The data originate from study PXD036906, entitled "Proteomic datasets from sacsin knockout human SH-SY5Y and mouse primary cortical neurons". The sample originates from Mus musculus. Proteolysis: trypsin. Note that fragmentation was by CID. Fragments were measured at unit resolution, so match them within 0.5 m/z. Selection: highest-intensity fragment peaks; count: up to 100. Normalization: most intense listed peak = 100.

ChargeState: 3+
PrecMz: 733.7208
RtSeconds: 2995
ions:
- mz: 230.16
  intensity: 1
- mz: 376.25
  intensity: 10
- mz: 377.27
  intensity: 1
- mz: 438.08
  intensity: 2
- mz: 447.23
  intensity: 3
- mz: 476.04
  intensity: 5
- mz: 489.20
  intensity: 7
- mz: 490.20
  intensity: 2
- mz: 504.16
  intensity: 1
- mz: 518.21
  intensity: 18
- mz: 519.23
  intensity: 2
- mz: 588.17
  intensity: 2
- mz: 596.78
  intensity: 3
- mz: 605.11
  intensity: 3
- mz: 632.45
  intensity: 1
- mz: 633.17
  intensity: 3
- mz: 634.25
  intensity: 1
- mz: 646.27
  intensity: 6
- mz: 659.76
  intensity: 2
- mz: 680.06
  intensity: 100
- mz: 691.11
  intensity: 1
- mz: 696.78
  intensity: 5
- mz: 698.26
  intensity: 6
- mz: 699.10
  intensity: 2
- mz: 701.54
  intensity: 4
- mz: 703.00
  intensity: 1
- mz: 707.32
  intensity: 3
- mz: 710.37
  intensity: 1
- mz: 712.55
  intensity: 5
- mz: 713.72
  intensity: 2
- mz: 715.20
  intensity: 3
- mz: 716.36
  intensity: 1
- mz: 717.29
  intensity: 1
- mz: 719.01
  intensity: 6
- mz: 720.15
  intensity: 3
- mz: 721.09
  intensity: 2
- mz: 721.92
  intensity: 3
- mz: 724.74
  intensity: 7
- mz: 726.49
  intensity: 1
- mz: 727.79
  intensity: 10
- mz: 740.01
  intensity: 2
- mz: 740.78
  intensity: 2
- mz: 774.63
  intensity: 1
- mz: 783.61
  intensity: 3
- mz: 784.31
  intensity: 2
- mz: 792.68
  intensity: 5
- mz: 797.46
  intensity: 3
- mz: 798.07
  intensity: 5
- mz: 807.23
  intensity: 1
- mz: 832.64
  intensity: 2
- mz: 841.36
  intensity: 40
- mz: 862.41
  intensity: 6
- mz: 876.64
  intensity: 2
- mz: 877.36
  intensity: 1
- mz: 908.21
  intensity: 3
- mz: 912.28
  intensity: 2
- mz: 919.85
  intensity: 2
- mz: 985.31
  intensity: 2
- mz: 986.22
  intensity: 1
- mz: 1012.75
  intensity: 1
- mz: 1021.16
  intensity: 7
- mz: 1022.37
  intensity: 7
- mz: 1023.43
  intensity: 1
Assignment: [TMT6plex]-MDENRFVAVTSSN[Deamidated]AAK[TMT6plex], 98%
Formula: C88[13C]8H157N23[15N]2O31S
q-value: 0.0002
Source protein: Dihydropyrimidinase-related protein 5 (Dpysl5, Q9EQF6)
Location: 368-383
Organism: Mus musculus
Marked peaks: 376.25: y1 | 377.27: y1 13C | 447.23: y2 | 476.04: b2 | 518.21: y3 | 519.23: y3 13C | 596.78: b8(2+) | 605.11: b3 | 633.17: y4 | 634.25: y4 13C | 646.27: b9(2+) | 696.78: b10(2+) | 719.01: b4 | 727.79: p-H2O(3+) | 841.36: b13(2+) | 862.41: y14(2+) | 912.28: b15(2+)